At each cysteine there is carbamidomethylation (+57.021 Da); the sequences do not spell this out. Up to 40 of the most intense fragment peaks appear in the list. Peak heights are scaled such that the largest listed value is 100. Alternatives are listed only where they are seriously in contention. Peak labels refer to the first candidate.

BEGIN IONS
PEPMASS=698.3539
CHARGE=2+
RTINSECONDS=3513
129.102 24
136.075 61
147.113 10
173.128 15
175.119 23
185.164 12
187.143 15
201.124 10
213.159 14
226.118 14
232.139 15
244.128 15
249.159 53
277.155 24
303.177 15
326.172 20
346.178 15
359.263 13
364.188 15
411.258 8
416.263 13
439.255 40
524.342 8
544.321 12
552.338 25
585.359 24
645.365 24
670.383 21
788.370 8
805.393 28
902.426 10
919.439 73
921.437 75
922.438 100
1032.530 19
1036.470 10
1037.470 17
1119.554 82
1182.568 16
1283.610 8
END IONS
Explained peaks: 175.119 [y1 +R] | 232.139 [y2 +G] | 303.177 [y3 +A] | 416.263 [y4 +L] | 544.321 [y5 +Q] | 645.365 [y6 +T] | 805.393 [y7 +C] | 919.439 [y8 +N] | 1032.530 [y9 +L] | 1119.554 [y10 +S] | 277.155 [b2 +LY] | 364.188 [b3 +S] | 788.370 [y7-NH3] | 902.426 [y8-NH3] | 346.178 [b3-H2O] | 249.159 [a2] | 173.128 [internal SL-CO] | 201.124 [internal SL] | 136.075 [imm. Y]
Putative peptide: LYSLNCTQLAGR
Match confidence: high
Formula: C59H98N18O19S; Precursor error: -3.1 ppm; Intensity explained: 51%; Protein: Intermembrane lipid transfer protein VPS13D (VPS13D, Q5THJ4); Position in protein: 1431-1442; Precursor neutral mass: 1394.693 Da; Order not fixed by the main ion series: L1-Y2

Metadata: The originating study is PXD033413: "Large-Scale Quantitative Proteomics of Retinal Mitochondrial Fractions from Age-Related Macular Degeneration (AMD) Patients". Species of origin: Homo sapiens. Experimental condition: material: retinal pigment epithelium, organelle-enriched fraction; clinical group: no AMD (Minnesota Grading System stage 1). For digestion, trypsin was used. Run on Orbitrap Fusion Lumos.